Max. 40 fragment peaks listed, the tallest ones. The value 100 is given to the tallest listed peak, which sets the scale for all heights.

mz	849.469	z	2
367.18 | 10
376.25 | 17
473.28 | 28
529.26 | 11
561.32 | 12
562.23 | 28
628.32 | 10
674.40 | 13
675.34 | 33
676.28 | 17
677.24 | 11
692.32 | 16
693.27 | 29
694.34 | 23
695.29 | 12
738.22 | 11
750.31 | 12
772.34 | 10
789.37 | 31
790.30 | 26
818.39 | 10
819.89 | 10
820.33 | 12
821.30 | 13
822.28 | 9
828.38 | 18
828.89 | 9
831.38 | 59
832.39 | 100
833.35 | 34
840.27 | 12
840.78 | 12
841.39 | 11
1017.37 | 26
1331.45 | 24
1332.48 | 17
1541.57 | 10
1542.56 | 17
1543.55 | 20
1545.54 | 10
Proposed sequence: (+229.16)-HGGSLGLGLAAMGTAR
Certainty: probable
Runners-up: none in contention
Calculated mass: 1696.9246 Da | Explained intensity: 14% | Neutral mass: 1696.923 Da
Marked peaks: y11 1017.37; y15 1331.45; y15 iso1 1332.48; p-H2O++ 840.27; b6 738.22; y8-H2O 772.34; b1 367.18

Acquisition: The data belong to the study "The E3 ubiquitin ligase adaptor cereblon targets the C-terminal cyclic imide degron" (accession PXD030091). Organisms in this study: Homo sapiens and Bos taurus. Experimental condition: strain: MM.1S; material: cells. Digested with trypsin. Fragment spectra were generated by CID and measured on Orbitrap Fusion Lumos. The fragment scans are low resolution (about ±0.5 m/z).